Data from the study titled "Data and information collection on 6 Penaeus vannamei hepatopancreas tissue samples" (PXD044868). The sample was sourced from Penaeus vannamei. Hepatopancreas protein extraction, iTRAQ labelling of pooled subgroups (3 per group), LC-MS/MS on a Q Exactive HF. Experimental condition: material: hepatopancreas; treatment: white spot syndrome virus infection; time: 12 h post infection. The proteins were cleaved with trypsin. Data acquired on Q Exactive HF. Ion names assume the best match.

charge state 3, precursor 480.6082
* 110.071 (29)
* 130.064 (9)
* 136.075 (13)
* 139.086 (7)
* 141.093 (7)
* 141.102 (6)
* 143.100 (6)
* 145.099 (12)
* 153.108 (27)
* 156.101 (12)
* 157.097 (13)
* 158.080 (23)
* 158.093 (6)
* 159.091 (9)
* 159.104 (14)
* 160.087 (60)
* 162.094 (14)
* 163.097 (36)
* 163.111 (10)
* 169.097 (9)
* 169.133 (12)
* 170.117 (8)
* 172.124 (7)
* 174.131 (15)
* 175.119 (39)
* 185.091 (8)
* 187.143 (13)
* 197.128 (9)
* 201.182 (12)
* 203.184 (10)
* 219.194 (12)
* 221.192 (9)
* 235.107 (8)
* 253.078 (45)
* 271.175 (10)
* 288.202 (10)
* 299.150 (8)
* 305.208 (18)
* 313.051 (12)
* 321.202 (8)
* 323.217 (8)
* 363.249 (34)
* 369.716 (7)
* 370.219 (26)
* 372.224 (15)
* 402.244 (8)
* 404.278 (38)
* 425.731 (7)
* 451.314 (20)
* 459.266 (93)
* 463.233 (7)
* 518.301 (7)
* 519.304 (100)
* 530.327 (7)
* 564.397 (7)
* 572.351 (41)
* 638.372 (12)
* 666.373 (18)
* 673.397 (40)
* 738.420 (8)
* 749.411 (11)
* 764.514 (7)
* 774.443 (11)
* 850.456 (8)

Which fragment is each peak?
175.12 y1; 288.20 y2; 402.24 y3; 459.27 y4; 572.35 y5; 673.40 y6; 774.44 y7; 404.28 b1; 519.30 b2; 666.37 b3; 158.09 y1-NH3; 271.18 y2-NH3; 749.41 b4-H2O; 850.46 b5-H2O; 638.37 a3

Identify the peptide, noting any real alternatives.
[+304.2054]-VDFTTLGNIR 99%

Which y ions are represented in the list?
y1, y2, y3, y4, y5, y6 and y7.

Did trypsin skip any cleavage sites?
It has none.

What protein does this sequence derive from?
Serine proteinase inhibitor 7 (SERPIN7, U5YL56), residues 327 to 336 (shared; other genes: 2).

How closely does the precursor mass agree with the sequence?
The theoretical m/z is 480.6102, which gives an error of -4.1 ppm.